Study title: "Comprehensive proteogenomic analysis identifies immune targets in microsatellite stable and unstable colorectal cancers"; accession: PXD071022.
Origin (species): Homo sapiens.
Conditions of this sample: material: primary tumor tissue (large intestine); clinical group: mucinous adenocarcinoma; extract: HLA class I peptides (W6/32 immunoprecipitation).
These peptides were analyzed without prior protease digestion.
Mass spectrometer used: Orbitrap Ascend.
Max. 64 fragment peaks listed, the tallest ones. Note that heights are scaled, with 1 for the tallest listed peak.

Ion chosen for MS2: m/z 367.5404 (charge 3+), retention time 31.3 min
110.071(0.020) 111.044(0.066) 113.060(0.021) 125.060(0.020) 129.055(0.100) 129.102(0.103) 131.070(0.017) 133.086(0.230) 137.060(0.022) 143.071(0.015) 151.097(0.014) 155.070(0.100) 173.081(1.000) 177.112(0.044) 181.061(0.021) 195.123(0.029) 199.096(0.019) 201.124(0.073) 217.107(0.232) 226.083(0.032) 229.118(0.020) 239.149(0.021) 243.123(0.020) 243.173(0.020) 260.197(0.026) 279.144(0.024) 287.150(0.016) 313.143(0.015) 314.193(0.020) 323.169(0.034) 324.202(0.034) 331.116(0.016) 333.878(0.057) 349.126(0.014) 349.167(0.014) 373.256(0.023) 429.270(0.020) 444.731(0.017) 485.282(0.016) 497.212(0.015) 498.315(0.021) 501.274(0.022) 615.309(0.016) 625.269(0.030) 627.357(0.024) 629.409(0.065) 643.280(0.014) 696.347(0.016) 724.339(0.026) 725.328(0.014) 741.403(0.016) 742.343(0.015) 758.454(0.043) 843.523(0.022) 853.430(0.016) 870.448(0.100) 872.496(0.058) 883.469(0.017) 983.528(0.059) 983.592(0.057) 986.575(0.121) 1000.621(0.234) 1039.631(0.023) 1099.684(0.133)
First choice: VENENRVKI
P(correct): 0.90
Other contenders: -
Formula: C46H81N15O16 | Bonds covered: 6 of 8 | Measured neutral mass: 1099.599 Da | Order taken from the database: N5-R6, K8-I9
Peak labels:
110.071(0.020) [unknown] 111.044(0.066) [unknown] 113.060(0.021) [unknown] 125.060(0.020) [unknown] 129.055(0.100) [unknown] 129.102(0.103) [unknown] 131.070(0.017) [unknown] 133.086(0.230) [unknown] 137.060(0.022) [unknown] 143.071(0.015) [unknown] 151.097(0.014) [unknown] 155.070(0.100) [unknown] 173.081(1.000) [unknown] 177.112(0.044) [unknown] 181.061(0.021) [unknown] 195.123(0.029) [unknown] 199.096(0.019) [unknown] 201.124(0.073) [a2] 217.107(0.232) [unknown] 226.083(0.032) [unknown] 229.118(0.020) [b2] 239.149(0.021) [unknown] 243.123(0.020) [unknown] 243.173(0.020) [y2-NH3] 260.197(0.026) [y2] 279.144(0.024) [unknown] 287.150(0.016) [unknown] 313.143(0.015) [unknown] 314.193(0.020) [unknown] 323.169(0.034) [unknown] 324.202(0.034) [unknown] 331.116(0.016) [unknown] 333.878(0.057) [unknown] 349.126(0.014) [unknown] 349.167(0.014) [unknown] 373.256(0.023) [unknown] 429.270(0.020) [unknown] 444.731(0.017) [unknown] 485.282(0.016) [unknown] 497.212(0.015) [unknown] 498.315(0.021) [unknown] 501.274(0.022) [y8++] 615.309(0.016) [unknown] 625.269(0.030) [unknown] 627.357(0.024) [unknown] 629.409(0.065) [y5] 643.280(0.014) [unknown] 696.347(0.016) [unknown] 724.339(0.026) [b6-H2O] 725.328(0.014) [b6-NH3] 741.403(0.016) [unknown] 742.343(0.015) [b6] 758.454(0.043) [y6] 843.523(0.022) [unknown] 853.430(0.016) [unknown] 870.448(0.100) [unknown] 872.496(0.058) [y7] 883.469(0.017) [unknown] 983.528(0.059) [y8-H2O] 983.592(0.057) [unknown] 986.575(0.121) [unknown] 1000.621(0.234) [unknown] 1039.631(0.023) [unknown] 1099.684(0.133) [unknown]